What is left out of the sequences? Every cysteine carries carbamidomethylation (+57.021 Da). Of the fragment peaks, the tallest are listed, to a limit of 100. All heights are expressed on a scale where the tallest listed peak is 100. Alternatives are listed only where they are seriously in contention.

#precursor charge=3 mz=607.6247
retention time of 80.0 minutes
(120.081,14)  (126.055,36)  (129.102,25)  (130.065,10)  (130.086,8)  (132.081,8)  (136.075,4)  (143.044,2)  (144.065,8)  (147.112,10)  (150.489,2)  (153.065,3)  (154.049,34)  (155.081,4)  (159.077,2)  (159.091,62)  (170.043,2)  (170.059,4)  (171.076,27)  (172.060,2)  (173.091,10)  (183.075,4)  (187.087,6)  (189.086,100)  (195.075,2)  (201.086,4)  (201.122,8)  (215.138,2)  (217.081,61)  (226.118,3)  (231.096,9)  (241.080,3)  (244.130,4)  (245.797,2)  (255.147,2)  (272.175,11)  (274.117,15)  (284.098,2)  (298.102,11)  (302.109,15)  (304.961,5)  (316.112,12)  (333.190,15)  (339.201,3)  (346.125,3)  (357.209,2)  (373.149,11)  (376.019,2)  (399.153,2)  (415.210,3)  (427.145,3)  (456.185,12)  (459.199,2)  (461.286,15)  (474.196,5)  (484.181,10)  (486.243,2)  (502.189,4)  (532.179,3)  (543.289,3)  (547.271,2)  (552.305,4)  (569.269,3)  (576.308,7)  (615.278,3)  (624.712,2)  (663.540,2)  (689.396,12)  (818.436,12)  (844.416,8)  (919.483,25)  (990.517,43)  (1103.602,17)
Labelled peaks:
147.11  y(1) +K
333.19  y(2) +W
461.29  y(3) +K
576.31  y(4) +D
689.40  y(5) +L
818.44  y(6) +E
919.48  y(7) +T
990.52  y(8) +A
1103.60  y(9) +L
552.31  y(9)++
217.08  b(2) +SE
346.13  b(3) +E
532.18  b(5) +AD
129.10  y(1)-H2O
130.09  y(1)-NH3
399.15  b(4)-H2O
189.09  a(2)
155.08  internal AT-H2O
173.09  internal AT
183.08  internal EA-H2O
201.09  internal EA
231.10  internal TE
244.13  internal DK
274.12  internal DW-CO
298.10  internal EAD-H2O
302.11  internal DW
316.11  internal EAD
357.21  internal LDK
373.15  internal ADW
502.19  internal EADW
543.29  internal LDKW
159.09  imm(W)
Proposed peptide: SEEADWLATELDKWK
Confidence in the match: confident, 99%
Other candidates: nothing close
Mods: none
Formula: C82H121N19O28
Monoisotopic mass: 1819.8628 Da
Share of listed intensity explained: 67%
Backbone bonds with an ion: 12 of 14
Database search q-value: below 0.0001
From protein: Kinesin-like protein KIF20B (Kif20b, Q80WE4)
Protein positions: 1352-1366
Measured neutral mass: 1819.852 Da

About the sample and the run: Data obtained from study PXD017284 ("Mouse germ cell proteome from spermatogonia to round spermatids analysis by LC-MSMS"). The sample was prepared from Mus musculus. Cleaved with trypsin. The peptide ions were fragmented by HCD; the mass spectrometer was Q Exactive HF.